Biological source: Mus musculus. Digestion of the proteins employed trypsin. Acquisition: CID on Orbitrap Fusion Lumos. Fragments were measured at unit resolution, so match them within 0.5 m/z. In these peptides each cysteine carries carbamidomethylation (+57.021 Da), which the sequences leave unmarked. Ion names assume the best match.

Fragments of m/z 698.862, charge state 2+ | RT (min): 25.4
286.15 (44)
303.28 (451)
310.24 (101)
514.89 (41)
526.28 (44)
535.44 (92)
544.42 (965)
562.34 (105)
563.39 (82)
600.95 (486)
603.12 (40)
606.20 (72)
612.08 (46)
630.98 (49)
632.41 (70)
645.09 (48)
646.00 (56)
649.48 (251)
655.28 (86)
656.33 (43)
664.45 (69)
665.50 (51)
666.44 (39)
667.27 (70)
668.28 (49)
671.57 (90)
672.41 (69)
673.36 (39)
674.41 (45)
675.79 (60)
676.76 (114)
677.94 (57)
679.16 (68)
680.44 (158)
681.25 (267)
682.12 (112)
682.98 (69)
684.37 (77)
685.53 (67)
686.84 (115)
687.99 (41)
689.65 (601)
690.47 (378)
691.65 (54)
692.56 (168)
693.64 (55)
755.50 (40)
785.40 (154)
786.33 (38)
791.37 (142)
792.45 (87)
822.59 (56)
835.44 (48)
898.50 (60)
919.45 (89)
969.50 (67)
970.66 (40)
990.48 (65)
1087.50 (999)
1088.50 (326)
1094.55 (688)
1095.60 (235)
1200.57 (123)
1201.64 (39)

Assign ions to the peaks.
1087.50 = y10, 544.42 = y10^2, 1094.55 = b11, 689.65 = p-H2O^2, 600.95 = y11^2, 303.28 = y2, 1088.50 = y10 isotope, 649.48 = y12^2, 1095.60 = b11 isotope, 791.37 = y7, 1200.57 = y11, 562.34 = y5, 310.24 = b3, 535.44 = y10-H2O^2, 919.45 = y8, 792.45 = y7 isotope, 990.48 = y9, 835.44 = b8, 286.15 = y2-NH3, 1201.64 = y11 isotope

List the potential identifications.
VPLPAQTQGSDQR [0.99]

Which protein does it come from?
Fibroblast growth factor receptor substrate 3 (Frs3, Q91WJ0), residues 218 to 230.

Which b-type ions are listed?
b3, b8 and b11.

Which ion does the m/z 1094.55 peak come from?
You are looking at b11 at m/z 1094.55, which corresponds to the first 11 residues (VPLPAQTQGSD), charge 1+.

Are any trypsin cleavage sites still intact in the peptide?
None.